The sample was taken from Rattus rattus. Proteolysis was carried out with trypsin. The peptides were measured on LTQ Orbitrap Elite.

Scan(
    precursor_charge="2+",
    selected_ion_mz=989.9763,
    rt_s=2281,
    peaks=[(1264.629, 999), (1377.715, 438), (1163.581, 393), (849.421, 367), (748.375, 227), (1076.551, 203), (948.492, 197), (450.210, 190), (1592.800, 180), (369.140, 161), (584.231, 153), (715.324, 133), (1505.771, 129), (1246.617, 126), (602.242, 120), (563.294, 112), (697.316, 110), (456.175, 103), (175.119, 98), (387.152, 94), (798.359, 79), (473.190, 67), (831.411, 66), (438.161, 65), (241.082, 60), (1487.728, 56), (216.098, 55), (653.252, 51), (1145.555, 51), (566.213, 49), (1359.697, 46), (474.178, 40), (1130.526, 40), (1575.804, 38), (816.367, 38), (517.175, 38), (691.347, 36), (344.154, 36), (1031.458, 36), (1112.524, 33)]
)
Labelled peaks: 175.119 y1, 450.210 y3, 563.294 y4, 691.347 y5, 748.375 y6, 849.421 y7, 948.492 y8, 1076.551 y9, 1163.581 y10, 1264.629 y11, 1377.715 y12, 1505.771 y13, 1592.800 y14, 387.152 b3, 474.178 b4, 602.242 b5, 715.324 b6, 816.367 b7, 1031.458 b9, 1130.526 b10, 831.411 y7-18, 1246.617 y11-18, 1359.697 y12-18, 241.082 b2-18, 369.140 b3-18, 456.175 b4-18, 584.231 b5-18, 697.316 b6-18, 798.359 b7-18, 1112.524 b10-18, 216.098 int. QS, 344.154 int. QSQ
Peptide call: EEQSQITSQVTGQIGW(diox)R 0.90
PTMs: dioxidation on W16
Elemental formula: C82H131N25O32
Intensity explained: 92%
Cleavages seen: 13 of 16
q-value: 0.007